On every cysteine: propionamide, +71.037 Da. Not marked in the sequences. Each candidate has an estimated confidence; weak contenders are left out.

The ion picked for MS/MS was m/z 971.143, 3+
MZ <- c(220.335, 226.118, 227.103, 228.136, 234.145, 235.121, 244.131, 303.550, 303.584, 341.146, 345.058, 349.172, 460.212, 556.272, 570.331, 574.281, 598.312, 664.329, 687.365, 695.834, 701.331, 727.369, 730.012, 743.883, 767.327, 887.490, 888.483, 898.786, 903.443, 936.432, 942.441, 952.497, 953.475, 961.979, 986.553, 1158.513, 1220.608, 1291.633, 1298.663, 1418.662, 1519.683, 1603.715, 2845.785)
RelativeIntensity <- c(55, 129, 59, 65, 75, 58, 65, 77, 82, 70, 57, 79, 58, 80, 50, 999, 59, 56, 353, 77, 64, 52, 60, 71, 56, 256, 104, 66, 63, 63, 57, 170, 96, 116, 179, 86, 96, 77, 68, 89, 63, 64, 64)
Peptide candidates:
- DKPSGINMEGEFLTTASM(+15.99)VSILPQDSK [99%]
Modified residues: oxidation on M18
Formula: C124H203N31O45S2
Calculated monoisotopic mass: 2910.3991 Da
Explained intensity: 68%
Organism: Bos taurus
Marked peaks: 234.145 y2 | 349.172 y3 | 574.281 y5 | 687.365 y6 | 887.490 y8 | 986.553 y9 | 1220.608 y11 | 1291.633 y12 | 244.131 b2 | 598.312 b6 | 1158.513 b11 | 1418.662 b13 | 1519.683 b14 | 460.212 y4-NH3 | 556.272 y5-H2O | 961.979 y18-NH3++ | 226.118 b2-H2O | 227.103 b2-NH3 | 701.331 b13-NH3++ | 1603.715 b15-NH3 | 228.136 int IN | 341.146 int PQD

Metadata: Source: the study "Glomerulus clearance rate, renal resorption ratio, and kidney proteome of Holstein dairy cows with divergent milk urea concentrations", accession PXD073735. Sample origin: Bos taurus. Conditions of this sample: strain: German Holstein; material: kidney cortex and medulla; medium: total mixed ration, 15% crude protein. Digestion protease: trypsin. Mass spectrometer: Q Exactive HF.